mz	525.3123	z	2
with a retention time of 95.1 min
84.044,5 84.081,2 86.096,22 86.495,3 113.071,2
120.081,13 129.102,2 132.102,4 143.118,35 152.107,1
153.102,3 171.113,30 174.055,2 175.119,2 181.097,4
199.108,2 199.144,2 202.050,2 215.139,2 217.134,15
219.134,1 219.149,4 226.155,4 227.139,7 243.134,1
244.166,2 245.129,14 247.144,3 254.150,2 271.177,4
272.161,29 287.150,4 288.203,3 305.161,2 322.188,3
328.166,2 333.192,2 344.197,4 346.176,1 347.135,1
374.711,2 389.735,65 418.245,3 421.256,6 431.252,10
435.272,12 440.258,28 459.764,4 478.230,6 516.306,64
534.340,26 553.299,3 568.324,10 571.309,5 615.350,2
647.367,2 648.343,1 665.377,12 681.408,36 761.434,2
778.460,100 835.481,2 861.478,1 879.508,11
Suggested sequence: GLTPFVFRL
Confidence in the match: very strong, 99%
PTMs: none; Chemical formula: C52H80N12O11; Monoisotopic mass: 1048.6070 Da; Precursor mass error: +2.9 ppm; Protein match: Protein PHTF2 (PHTF2, Q8N3S3); Location: 511-519; Residues the ladder does not order: G1-L2
Peak identities:
84.044,5 [none] 84.081,2 [none] 86.096,22 [imm(L/I)] 86.495,3 [none] 113.071,2 [none]
120.081,13 [imm(F)] 129.102,2 [none] 132.102,4 [y1] 143.118,35 [a2] 152.107,1 [none]
153.102,3 [b2-H2O] 171.113,30 [b2] 174.055,2 [none] 175.119,2 [none] 181.097,4 [TP-H2O internal]
199.108,2 [TP internal] 199.144,2 [none] 202.050,2 [none] 215.139,2 [LT internal] 217.134,15 [PF-CO internal]
219.134,1 [none] 219.149,4 [FV-CO internal] 226.155,4 [none] 227.139,7 [none] 243.134,1 [none]
244.166,2 [a3] 245.129,14 [PF internal] 247.144,3 [FV internal] 254.150,2 [b3-H2O] 271.177,4 [y2-NH3]
272.161,29 [b3] 287.150,4 [none] 288.203,3 [y2] 305.161,2 [none] 322.188,3 [none]
328.166,2 [TPF-H2O internal] 333.192,2 [none] 344.197,4 [PFV internal] 346.176,1 [TPF internal] 347.135,1 [none]
374.711,2 [none] 389.735,65 [y6++] 418.245,3 [y3-NH3] 421.256,6 [none] 431.252,10 [y7-H2O++]
435.272,12 [y3] 440.258,28 [y7++] 459.764,4 [b8++] 478.230,6 [none] 516.306,64 [prec-H2O++]
534.340,26 [y4] 553.299,3 [none] 568.324,10 [none] 571.309,5 [none] 615.350,2 [b6]
647.367,2 [PFVFR internal] 648.343,1 [none] 665.377,12 [none] 681.408,36 [y5] 761.434,2 [y6-NH3]
778.460,100 [y6] 835.481,2 [none] 861.478,1 [none] 879.508,11 [y7]

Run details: Biological source: Homo sapiens. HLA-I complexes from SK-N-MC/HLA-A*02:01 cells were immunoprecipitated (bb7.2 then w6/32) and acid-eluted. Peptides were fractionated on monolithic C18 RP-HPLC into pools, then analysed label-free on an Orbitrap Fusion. Experimental condition: run type: fraction series; strain: SK-N-MC expressing HLA-A*02:01; material: cells; health: Ewing sarcoma; treatment: interferon gamma; dose: 100 IU/mL; time: 24 h; extract: HLA class I peptides (bb7.2 immunoprecipitation); fraction: 4. Which protease was used? None; the peptides were measured undigested. Data were collected with HCD fragmentation on Orbitrap Fusion.